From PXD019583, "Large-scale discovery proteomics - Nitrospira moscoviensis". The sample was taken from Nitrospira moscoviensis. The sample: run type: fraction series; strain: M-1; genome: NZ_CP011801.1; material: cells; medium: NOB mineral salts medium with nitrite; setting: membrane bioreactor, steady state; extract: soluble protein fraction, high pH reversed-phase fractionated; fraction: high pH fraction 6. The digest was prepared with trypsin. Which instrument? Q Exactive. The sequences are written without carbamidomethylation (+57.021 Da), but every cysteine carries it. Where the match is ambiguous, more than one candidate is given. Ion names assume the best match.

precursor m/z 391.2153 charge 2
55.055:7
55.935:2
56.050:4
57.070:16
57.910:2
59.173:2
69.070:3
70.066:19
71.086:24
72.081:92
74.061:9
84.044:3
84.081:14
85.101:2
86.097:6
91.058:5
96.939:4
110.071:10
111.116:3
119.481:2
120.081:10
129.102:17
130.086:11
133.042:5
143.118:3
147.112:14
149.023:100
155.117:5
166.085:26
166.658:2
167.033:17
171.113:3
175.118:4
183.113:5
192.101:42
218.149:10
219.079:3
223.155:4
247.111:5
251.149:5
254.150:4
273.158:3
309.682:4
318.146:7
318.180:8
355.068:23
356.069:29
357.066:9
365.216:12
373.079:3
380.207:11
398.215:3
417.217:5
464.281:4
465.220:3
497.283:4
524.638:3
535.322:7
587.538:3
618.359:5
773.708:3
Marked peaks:
- 147.112: y1 +K
- 218.149: y2 +A
- 365.216: y3 +F
- 464.281: y4 +V
- 535.322: y5 +A
- 247.111: b2 +VM(+15.99)
- 318.146: b3 +A
- 417.217: b4 +V
- 129.102: y1-H2O
- 130.086: y1-NH3
- 618.359: y6-CH4SO
- 183.113: b2-CH4SO
- 254.150: b3-CH4SO
- 318.180: int(AVF)
- 72.081: imm V
- 84.081: imm K-NH3
- 120.081: imm F
Top candidate: VM(+15.99)AVFAK (0.99)
Modified residues: oxidation on M2 | Monoisotopic mass: 780.4204 Da | Precursor error: -5.6 ppm | Bond coverage: 5 of 6 | From protein: Protein-export membrane protein SecF (secF, A0A0K2GGR1) | Taxon: Nitrospira moscoviensis | Neutral mass: 780.416 Da